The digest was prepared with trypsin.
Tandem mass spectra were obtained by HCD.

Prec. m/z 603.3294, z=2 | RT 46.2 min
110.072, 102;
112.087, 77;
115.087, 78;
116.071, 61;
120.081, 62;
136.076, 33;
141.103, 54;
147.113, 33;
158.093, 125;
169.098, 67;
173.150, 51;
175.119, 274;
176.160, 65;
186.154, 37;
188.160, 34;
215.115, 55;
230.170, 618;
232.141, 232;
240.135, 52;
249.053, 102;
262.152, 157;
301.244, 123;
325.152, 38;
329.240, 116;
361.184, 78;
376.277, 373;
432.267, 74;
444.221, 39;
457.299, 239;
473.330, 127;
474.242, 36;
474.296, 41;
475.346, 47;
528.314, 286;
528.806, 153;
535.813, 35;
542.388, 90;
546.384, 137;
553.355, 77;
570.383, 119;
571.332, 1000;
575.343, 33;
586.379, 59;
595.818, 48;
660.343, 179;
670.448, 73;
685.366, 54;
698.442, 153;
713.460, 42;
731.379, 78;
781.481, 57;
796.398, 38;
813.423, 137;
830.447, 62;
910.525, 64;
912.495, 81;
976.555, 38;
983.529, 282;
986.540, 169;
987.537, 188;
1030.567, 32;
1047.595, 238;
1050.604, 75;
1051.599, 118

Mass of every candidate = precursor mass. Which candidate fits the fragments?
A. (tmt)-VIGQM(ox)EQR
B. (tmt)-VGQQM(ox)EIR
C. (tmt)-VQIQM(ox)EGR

(tmt)-VQIQM(ox)EGR, candidate C.

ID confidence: near certain, 99%
Matched peaks: 175.119 y1, 232.141 y2, 361.184 y3, 329.240 b1, 457.299 b2, 570.383 b3, 698.442 b4, 158.093 y1-NH3, 215.115 y2-NH3, 444.221 y4-CH4SO, 685.366 y6-CH4SO, 813.423 y7-CH4SO, 553.355 b3-NH3, 781.481 b5-CH4SO, 910.525 b6-CH4SO, 301.244 a1, 542.388 a3, 670.448 a4, 571.332 parent-CH4SO^2, 112.087 immonium R-NH3, 230.170 whole tag